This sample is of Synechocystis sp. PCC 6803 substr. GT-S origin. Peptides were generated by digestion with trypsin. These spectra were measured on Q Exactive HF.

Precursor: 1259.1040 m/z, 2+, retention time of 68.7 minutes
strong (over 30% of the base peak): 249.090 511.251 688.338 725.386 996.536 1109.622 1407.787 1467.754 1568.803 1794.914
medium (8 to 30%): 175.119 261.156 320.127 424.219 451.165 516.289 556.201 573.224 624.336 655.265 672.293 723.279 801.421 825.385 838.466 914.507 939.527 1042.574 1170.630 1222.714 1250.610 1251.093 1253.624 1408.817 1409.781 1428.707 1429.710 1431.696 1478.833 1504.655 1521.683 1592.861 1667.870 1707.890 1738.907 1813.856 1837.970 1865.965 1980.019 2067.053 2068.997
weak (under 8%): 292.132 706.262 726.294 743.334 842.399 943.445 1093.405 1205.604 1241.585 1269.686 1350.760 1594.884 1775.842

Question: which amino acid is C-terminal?
Lysine, symbol K.

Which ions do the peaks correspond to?
261.156 [y2 +NK]; 424.219 [y3 +Y]; 511.251 [y4 +S]; 624.336 [y5 +L]; 725.386 [y6 +T]; 838.466 [y7 +L]; 939.527 [y8 +T]; 996.536 [y9 +G]; 1109.622 [y10 +I]; 1222.714 [y11 +L]; 1350.760 [y12 +Q]; 1407.787 [y13 +G]; 1478.833 [y14 +A]; 1592.861 [y15 +N]; 1707.890 [y16 +D]; 1794.914 [y17 +S]; 1865.965 [y18 +A]; 1980.019 [y19 +N]; 2067.053 [y20 +S]; 249.090 [b2 +M[Oxidation]T]; 320.127 [b3 +A]; 451.165 [b4 +M]; 723.279 [b7 +SNA]; 1521.683 [b15]; 706.262 [b7-17]; 1093.405 [b11-17]; 1504.655 [b15-17]; 292.132 [a3]

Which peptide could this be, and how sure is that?
M[Oxidation]TAMSNASDNAGQLIGTLTLSYNK
How sure: near certain
Other possibilities: none close